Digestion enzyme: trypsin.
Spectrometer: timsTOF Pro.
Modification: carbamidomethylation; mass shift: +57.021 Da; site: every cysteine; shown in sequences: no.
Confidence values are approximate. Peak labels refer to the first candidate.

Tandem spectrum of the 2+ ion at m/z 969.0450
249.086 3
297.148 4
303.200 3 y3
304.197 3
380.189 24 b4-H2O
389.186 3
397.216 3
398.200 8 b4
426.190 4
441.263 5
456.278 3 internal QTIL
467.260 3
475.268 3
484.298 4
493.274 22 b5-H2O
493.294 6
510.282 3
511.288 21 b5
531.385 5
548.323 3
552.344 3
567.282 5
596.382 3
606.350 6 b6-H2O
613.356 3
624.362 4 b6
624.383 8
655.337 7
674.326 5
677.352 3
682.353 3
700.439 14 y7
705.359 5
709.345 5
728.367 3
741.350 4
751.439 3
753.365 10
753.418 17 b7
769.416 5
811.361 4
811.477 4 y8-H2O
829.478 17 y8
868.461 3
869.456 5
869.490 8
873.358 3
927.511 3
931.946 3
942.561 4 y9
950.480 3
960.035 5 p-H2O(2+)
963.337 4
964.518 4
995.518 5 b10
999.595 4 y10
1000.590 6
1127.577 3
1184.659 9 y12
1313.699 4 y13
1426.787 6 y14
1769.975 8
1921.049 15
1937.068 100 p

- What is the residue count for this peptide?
  Residue count: 19.

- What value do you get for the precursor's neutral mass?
  Take the m/z, subtract 1.00728, multiply what remains by 2, and you get 1936.075 Da.

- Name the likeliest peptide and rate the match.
  1. PAQTILENAGLEGNLIVGK 0.99